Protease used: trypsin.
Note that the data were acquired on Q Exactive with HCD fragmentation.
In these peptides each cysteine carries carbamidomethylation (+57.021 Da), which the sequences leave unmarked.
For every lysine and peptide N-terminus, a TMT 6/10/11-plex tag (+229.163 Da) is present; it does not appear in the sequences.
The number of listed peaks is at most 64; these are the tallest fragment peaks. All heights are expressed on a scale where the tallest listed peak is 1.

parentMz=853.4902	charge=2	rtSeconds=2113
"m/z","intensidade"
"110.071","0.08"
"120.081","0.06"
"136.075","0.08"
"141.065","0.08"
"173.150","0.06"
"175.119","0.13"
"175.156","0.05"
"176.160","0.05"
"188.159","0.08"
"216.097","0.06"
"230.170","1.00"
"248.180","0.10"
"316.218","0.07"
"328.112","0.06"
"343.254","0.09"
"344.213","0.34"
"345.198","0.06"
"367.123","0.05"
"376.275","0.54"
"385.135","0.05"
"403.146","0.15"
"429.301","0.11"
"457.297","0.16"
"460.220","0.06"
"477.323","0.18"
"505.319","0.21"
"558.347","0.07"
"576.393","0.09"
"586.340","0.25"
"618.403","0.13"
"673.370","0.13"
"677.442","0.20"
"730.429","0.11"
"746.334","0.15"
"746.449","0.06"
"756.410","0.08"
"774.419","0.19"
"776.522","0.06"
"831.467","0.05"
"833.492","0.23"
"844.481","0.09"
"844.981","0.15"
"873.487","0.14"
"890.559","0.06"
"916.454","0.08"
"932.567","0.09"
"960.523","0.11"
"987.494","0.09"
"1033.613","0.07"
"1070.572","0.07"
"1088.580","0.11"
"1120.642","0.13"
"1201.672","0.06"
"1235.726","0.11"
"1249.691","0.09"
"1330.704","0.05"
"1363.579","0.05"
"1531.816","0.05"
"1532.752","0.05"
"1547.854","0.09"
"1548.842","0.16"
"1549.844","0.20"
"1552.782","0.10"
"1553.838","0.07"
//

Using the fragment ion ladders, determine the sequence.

At charge 2+, a precursor m/z of 853.4902 gives a neutral mass of 1704.966 Da.

Starting from water plus a proton (19.018), the y series reads from the C-terminus:
y1 376.275: +357.257 = K(+229.16)
y2 505.319: +129.044 = E
y3 618.403: +113.084 = L/I
y5 833.492: +215.089 = a gap that may be N + T, or Q + S (this step gives no order)
y6 932.567: +99.075 = V
y7 1033.613: +101.046 = T
y8 1120.642: +87.029 = S
y9 1249.691: +129.049 = E
Step from the final y ion to the whole peptide (MH+): 456.28 = a gap that may be A + R, or L/I + N, or Q + V, after taking off the terminal +229.16 (this step gives no order)

b series from the N-terminal end, starting value H+ (1.007):
b1 344.213: +343.206 = N with the terminal +229.16
b2 457.297: +113.084 = L/I
b3 586.340: +129.043 = E
b4 673.370: +87.030 = S
b5 774.419: +101.049 = T
b6 873.487: +99.068 = V
b7 960.523: +87.036 = S
b8 1088.580: +128.057 = Q
b9 1201.672: +113.092 = L/I
b10 1330.704: +129.032 = E
Gap between the last b ion and the whole peptide (MH+, less water): 357.26 = K(+229.16)

The matched sequence, NLESTVSQIEK, has a theoretical mass of 1704.966 Da. These steps cannot tell L from I.

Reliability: 0.99
Assignments: cleaved tag (230.170); y1 (376.275); b1 (344.213); b3 (586.340); y5 (833.492); y2 (505.319); b5 (774.419); b2 (457.297); parent-NH3^2+ (844.981); b6 (873.487); b4 (673.370); y3 (618.403); y8 (1120.642); a2 (429.301); b7 (960.523); b8 (1088.580); parent-H2O^2+ (844.481); y6 (932.567); y9 (1249.691); b5-H2O (756.410); a1 (316.218); b8-H2O (1070.572); y7 (1033.613); a3 (558.347); b9 (1201.672); internal-SQ (216.097); b10 (1330.704)